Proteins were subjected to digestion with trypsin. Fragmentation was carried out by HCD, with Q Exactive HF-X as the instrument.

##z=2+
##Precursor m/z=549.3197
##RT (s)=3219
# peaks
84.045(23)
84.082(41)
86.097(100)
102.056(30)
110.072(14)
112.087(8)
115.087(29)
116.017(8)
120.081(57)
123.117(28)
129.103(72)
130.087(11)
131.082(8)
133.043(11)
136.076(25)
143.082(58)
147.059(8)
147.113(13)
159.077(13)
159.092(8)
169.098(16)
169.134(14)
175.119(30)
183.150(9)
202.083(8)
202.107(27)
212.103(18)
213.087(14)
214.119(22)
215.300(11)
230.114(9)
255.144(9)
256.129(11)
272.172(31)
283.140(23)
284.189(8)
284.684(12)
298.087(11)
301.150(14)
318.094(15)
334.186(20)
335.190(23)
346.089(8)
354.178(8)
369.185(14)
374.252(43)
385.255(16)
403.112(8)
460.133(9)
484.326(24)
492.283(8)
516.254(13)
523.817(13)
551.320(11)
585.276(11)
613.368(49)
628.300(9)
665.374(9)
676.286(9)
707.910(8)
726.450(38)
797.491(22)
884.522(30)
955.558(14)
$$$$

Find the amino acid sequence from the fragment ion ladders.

The precursor has m/z 549.3197 and charge 2+, which gives a neutral mass of 1096.625 Da.

y series | from C-terminus | start H2O + H+ (19.018):
y1 175.119: +156.101 = R
y2 272.172: +97.053 = P
y3 385.255: +113.083 = L/I
y4 484.326: +99.071 = V
y5 613.368: +129.042 = E
y6 726.450: +113.082 = L/I
y7 797.491: +71.041 = A
y8 884.522: +87.031 = S
y9 955.558: +71.036 = A
From: last y ion; to: whole peptide (MH+); difference: 142.07 = tentatively A + A

Reading from the N-terminal end, the b series starts at a proton (1.007):
b2 143.082: +142.075 = tentatively A + A
b3 214.119: +71.037 = A
b4 301.150: +87.031 = S

What the steps support is <gap 142.075>ASALEVLPR; they leave the rest open. L = Leu or Ile.

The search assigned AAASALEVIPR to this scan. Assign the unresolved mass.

142.075 Da is AA, whose residues add up to 142.074.
Calculated mass 1096.624 Da; observed 1096.625 Da.

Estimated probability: 99%
What each peak is: {"86.097": "Imm-L/I", "143.082": "b2", "613.368": "y5", "726.450": "y6", "272.172": "y2", "102.056": "Imm-E", "884.522": "y8", "175.119": "y1", "115.087": "a2", "484.326": "y4", "84.045": "Imm-E-H2O", "283.140": "b4-H2O", "797.491": "y7", "214.119": "b3", "212.103": "int(AAS-H2O)", "385.255": "y3", "301.150": "b4", "955.558": "y9", "255.144": "y2-NH3", "230.114": "int(AAS)", "354.178": "b5-H2O", "112.087": "Imm-R-NH3"}